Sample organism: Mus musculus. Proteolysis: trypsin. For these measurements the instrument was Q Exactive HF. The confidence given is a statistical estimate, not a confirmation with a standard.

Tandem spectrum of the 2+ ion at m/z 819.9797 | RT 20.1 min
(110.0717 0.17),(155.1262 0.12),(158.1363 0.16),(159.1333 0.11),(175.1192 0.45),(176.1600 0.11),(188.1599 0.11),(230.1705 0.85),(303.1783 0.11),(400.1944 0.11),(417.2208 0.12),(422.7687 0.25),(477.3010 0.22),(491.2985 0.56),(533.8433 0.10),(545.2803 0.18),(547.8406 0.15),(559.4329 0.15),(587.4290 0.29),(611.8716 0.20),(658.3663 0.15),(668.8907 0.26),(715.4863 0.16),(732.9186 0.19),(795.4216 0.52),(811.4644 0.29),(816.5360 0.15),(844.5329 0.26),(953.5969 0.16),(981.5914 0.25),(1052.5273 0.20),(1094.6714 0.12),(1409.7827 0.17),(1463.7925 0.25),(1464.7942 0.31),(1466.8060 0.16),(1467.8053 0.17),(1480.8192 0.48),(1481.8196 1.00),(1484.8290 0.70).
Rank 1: [+229.1629]-K[+229.1629]QEHLQNQR
Assignment confidence: 0.99
Modifications: a TMT 6/10/11-plex tag on the N-terminus and a TMT 6/10/11-plex tag on K1
Chemical formula: C64[13C]8H121N21[15N]2O20
Monoisotopic mass: 1637.9367 Da
Intensity explained: 58%
Cleavages seen: 8 of 8
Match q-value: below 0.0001
From protein: Xin actin-binding repeat-containing protein 2 (Xirp2, Q4U4S6)
Location: 2580-2588
Organism: Mus musculus
Order taken from the database: none
Labelled peaks:
immonium H 110.0717
y1 175.1192
tag ion 230.1705
y2 303.1783
y3-NH3 400.1944
y3 417.2208
b4²⁺ 491.2985
y4 545.2803
b5²⁺ 547.8406
a1 559.4329
b1 587.4290
b6²⁺ 611.8716
y5 658.3663
b7²⁺ 668.8907
b2 715.4863
b8²⁺ 732.9186
y6 795.4216
precursor-NH3²⁺ 811.4644
a3 816.5360
b3 844.5329
a4 953.5969
b4 981.5914
y8 1052.5273
b5 1094.6714